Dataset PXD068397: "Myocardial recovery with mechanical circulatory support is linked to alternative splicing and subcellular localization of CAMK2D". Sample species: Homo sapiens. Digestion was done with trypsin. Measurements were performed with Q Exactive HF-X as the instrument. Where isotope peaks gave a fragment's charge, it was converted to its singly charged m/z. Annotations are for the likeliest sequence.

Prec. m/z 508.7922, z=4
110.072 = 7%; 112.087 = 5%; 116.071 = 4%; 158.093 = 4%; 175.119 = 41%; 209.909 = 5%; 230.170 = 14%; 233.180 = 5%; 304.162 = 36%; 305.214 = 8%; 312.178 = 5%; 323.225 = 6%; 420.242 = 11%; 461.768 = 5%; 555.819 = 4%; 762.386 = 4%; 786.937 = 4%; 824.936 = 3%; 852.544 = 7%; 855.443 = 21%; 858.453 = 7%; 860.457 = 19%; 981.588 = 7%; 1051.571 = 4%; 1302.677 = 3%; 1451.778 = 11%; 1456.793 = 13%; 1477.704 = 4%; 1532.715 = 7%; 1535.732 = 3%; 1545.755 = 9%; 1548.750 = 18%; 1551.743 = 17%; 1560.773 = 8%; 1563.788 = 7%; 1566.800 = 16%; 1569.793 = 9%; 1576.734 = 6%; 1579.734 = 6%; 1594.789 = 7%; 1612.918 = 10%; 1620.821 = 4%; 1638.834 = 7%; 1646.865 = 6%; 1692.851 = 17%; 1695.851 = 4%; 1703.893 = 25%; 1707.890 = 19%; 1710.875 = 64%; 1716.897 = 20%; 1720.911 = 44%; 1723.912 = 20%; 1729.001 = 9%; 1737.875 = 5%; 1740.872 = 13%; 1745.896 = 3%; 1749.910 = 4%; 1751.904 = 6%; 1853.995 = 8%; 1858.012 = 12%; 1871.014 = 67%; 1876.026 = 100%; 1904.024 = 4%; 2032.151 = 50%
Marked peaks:
precursor 2032.15
y1 175.12
y2 304.16
b1 420.24
y8 1612.92
b7 1729.00
cleaved tag 305.21
b2 852.54
b3 981.59
y5 2+ 461.77
immonium R-NH3 112.09
b4 2+ 555.82
y1-NH3 158.09
y6 1051.57
Peptide candidates:
1) [+304.2071]-DK[+304.2071]EEGK[+304.2071]EER	99%
Calculated mass: 2031.1418 Da
Precursor mass error: -1.0 ppm
Explained intensity: 22%
Bonds covered: 6 of 8
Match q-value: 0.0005
Precursor neutral mass: 2031.140 Da
Residues the ladder does not order: G5-E7